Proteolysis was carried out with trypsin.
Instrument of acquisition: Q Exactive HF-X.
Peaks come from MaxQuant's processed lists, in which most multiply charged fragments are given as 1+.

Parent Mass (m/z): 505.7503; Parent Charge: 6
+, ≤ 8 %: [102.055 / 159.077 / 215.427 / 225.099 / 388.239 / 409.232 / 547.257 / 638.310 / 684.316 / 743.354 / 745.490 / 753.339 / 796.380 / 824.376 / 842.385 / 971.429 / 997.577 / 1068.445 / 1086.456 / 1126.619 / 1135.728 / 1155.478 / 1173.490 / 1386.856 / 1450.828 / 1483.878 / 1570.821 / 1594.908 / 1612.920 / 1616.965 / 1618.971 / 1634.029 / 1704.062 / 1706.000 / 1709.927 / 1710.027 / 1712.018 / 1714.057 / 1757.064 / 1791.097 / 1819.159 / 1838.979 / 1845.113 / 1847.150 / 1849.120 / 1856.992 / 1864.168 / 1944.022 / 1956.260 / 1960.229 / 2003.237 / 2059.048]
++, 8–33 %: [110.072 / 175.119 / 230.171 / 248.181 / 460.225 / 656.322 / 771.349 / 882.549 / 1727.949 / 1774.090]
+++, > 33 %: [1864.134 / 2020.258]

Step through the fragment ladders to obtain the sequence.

Precursor: m/z 505.7503; charge: 6+; neutral mass: 3028.458 Da.

Beginning at water plus a proton (19.018), read the y ions from the C-terminus:
y1 175.119: +156.101 = R
y 745.490: +570.371 = residues not identified by this step
y 882.549: +137.059 = H
y 997.577: +115.028 = D
y 1126.619: +129.042 = E
y 1483.878: +357.259 = K(+229.16)
y 1612.920: +129.042 = E
y 1727.949: +115.029 = D
y 1856.992: +129.043 = E
y 1944.022: +87.030 = S
y 2059.048: +115.026 = D
What remains between the final y ion and the whole peptide (MH+)? 970.42 = residues not identified by this step

Starting from a proton (1.007), the b series reads from the N-terminus:
b2 460.225: +459.218 = a gap consistent with D + D, after taking off the terminal +229.16
b3 547.257: +87.032 = S
b4 684.316: +137.059 = H
b5 771.349: +87.033 = S
b6 842.385: +71.036 = A
b7 971.429: +129.044 = E
b8 1086.456: +115.027 = D
b9 1173.490: +87.034 = S

Partial sequence: [459.218 Da]SHSAEDSEDEK[+229.1629]EDH[570.371 Da]R.

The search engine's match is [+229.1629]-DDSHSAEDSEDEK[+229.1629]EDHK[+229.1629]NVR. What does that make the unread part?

459.218 Da is [+229.1629]-DD, whose residues add up to 459.217.
570.371 Da is K[+229.1629]NV, whose residues add up to 570.369.
The peptide's calculated mass is 3028.458 Da.

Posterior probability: 99%
Ions assigned: 175.119 (y1) | 745.490 (y4) | 882.549 (y5) | 997.577 (y6) | 1126.619 (y7) | 1483.878 (y8) | 1612.920 (y9) | 1727.949 (y10) | 1856.992 (y11) | 1944.022 (y12) | 2059.048 (y13) | 460.225 (b2) | 547.257 (b3) | 684.316 (b4) | 771.349 (b5) | 842.385 (b6) | 971.429 (b7) | 1086.456 (b8) | 1173.490 (b9) | 1594.908 (y9-H2O) | 1709.927 (y10-H2O) | 1838.979 (y11-H2O) | 753.339 (b5-H2O) | 824.376 (b6-H2O) | 1068.445 (b8-H2O) | 1155.478 (b9-H2O) | 656.322 (a4) | 743.354 (a5) | 102.055 (immonium E) | 110.072 (immonium H) | 230.171 (whole tag)